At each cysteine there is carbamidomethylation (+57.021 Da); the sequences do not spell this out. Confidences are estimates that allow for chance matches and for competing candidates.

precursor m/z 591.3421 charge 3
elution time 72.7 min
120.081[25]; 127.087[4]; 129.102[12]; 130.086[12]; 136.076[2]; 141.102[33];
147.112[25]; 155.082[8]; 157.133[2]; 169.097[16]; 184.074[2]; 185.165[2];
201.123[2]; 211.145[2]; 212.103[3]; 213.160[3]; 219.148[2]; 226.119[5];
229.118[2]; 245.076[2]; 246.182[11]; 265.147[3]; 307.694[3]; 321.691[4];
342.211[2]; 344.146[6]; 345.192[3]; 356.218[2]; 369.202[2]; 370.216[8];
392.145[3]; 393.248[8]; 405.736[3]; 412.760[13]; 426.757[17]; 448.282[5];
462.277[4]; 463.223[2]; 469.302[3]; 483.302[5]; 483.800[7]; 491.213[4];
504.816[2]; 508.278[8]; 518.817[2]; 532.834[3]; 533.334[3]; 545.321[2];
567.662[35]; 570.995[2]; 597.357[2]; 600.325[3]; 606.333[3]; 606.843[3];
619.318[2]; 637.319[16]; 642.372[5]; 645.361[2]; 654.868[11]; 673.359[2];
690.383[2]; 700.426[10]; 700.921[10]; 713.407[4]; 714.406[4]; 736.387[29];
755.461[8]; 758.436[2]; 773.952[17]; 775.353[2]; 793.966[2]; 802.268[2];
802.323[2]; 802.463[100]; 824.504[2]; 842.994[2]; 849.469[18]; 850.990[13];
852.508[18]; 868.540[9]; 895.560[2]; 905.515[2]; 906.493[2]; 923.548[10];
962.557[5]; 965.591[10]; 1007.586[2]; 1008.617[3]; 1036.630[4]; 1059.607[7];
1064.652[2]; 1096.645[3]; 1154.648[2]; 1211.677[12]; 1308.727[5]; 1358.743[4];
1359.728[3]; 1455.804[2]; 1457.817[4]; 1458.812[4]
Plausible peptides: {"APGFARLPLIVEDFVK": 0.99}
Formula: C85H134N20O21
Monoisotopic mass: 1771.0032 Da
Mass error: +0.7 ppm
Backbone bonds with an ion: 14 of 15
Protein match: Glutamine amidotransferase-like class 1 domain-containing protein 1 (Gatd1, Q8BFQ8)
Organism: Mus musculus
Measured neutral mass: 1771.004 Da
Residues whose order the peaks leave open: A5-R6
Peak labels:
ion	m/z
y_1	147.112
y_2	246.182
y_3	393.248
y_4	508.278
y_5	637.319
y_6	736.387
y_7	849.469
y_8	962.557
y_9	1059.607
y_12 2+	700.426
y_13 2+	773.952
y_14 2+	802.463
y_15 2+	850.990
y_15 3+	567.662
b_2	169.097
b_3	226.119
b_6	600.325
b_7	713.407
b_8 2+	405.736
b_9	923.548
b_9 2+	462.277
b_10	1036.630
b_10 2+	518.817
b_13 2+	690.383
y_1-H2O	129.102
y_1-NH3	130.086
a_2	141.102
int PG-CO	127.087
int PG	155.082
int IV-CO	185.165
int VE-CO	201.123
int LP	211.145
int IV	213.160
int VE	229.118
int ED	245.076
int VED	344.146
int EDF	392.145
int VEDF	491.213
int PGFARL	642.372
imm F	120.081
y_12 2+ iso1	700.921

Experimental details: Species in the dataset: Homo sapiens and Mus musculus. Conditions of this sample: strain: C57BL/6; material: cerebellum; genotype: Sacs knockout; extract: whole tissue lysate (8 M urea); method: Orbitrap Exploris 480. Proteins were digested with trypsin. The experiment used HCD for fragmentation.